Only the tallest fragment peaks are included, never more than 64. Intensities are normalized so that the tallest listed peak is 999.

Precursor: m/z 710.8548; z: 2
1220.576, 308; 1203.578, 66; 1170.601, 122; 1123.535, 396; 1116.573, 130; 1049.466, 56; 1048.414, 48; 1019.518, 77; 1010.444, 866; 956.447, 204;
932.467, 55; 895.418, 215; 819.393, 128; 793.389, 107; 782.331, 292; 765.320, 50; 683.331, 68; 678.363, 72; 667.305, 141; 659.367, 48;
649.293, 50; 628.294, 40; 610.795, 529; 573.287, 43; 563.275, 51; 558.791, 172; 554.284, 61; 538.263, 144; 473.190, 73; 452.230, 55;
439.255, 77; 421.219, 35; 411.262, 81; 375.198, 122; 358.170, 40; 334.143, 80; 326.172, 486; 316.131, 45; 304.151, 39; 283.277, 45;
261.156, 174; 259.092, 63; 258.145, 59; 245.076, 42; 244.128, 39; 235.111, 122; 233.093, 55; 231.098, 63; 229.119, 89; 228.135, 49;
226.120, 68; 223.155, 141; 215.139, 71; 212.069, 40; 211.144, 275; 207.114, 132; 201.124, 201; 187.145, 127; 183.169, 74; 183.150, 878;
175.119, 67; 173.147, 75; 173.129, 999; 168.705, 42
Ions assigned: 261.156 = y2, 375.198 = y3, 538.263 = y4, 667.305 = y5, 782.331 = y6, 895.418 = y7, 1010.444 = y8, 1123.535 = y9, 1220.576 = y10, 610.795 = y10²⁺, 201.124 = b2, 411.262 = b4, 244.128 = y2-NH3, 358.170 = y3-NH3, 649.293 = y5-H2O, 173.129 = a2, 183.150 = int. IP-CO, 211.144 = int. IP, 229.119 = int. LD, 245.076 = int. DE, 326.172 = int. PLD, 439.255 = int. IPLD, 473.190 = int. DIDE, 554.284 = int. PLDID
Suggested sequence: SIPLDIDEYNNK (prob. 99%)
Molecular formula: C62H97N15O23
Error: +4.8 ppm
Bond coverage: 9 of 11
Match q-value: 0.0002
Observed mass: 1419.695 Da
Order taken from the database: S1-I2, N11-K12

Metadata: Experimental condition: organism: Plasmodium falciparum; strain: NF54; extract: streptavidin pull-down of biotinylated proteins; method: nanoLC-MS/MS Orbitrap Exploris 480 DDA positive mode. For digestion, trypsin was used. Fragmentation was carried out by HCD.